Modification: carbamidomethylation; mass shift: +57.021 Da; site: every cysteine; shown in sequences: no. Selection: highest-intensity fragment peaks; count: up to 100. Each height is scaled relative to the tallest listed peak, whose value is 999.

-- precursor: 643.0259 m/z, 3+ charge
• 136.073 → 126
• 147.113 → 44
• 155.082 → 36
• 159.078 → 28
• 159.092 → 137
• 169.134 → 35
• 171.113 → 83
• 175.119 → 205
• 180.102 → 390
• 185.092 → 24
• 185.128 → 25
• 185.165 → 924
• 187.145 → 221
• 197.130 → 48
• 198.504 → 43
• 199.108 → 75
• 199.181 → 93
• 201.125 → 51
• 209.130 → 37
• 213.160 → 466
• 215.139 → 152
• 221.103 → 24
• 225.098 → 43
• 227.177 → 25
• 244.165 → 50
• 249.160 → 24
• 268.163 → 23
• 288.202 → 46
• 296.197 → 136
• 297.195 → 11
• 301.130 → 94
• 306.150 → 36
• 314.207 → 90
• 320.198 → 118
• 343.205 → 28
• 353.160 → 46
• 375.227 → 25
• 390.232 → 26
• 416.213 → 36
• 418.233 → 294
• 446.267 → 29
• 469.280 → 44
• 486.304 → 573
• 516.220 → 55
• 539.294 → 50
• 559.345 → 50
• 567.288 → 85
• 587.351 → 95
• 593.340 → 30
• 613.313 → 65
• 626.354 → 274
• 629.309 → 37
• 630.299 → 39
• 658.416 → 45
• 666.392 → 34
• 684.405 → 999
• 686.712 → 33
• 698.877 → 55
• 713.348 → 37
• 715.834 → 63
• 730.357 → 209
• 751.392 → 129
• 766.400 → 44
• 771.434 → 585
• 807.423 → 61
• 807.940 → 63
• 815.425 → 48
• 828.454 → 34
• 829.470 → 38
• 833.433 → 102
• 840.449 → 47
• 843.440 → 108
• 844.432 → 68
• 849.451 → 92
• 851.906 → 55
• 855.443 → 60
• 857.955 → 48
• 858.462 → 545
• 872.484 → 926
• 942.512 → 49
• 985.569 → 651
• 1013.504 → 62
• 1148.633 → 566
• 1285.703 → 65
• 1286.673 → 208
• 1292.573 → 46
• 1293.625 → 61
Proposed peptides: {"VLTLSQHYLTSPTPTLR": "99%"}
Molecular formula: C87H143N23O26; Theoretical neutral mass: 1926.0575 Da; Explained intensity: 61%; Bonds covered: 11 of 16; Source protein: HEAT repeat protein (SMACR_06477, A0A8S8ZML4); Species: Sordaria macrospora; Precursor neutral mass: 1926.056 Da; Stretches of unproven order: V1-L2, L4-H7, P14-T15
Marked peaks: 171.113: internal PT-CO, 175.119: y1, 185.092: internal SP, 185.165: a2, 187.145: internal LT-CO, 197.130: internal LT-H2O, 199.108: internal PT, 201.125: internal LS, 213.160: b2, 215.139: internal LT, 288.202: y2, 296.197: b3-H2O, 301.130: internal HY, 314.207: b3, 469.280: y4-NH3, 486.304: y4, 516.220: internal SQHY, 587.351: y5, 666.392: y6-H2O, 684.405: y6, 771.434: y7, 849.451: y15-NH3²⁺, 857.955: y15²⁺, 872.484: y8, 942.512: b8, 985.569: y9, 1148.633: y10

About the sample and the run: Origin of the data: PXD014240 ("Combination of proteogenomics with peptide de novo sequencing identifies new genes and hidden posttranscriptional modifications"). Sample from Sordaria macrospora. Conditions of this sample: strain: R19027 (wild type); genotype: wild type; genome: PRJNA391581; material: mycelium; time: 7 days; medium: BMM liquid medium; method: trypsin digestion, pH 8. Proteins were cut into peptides with trypsin.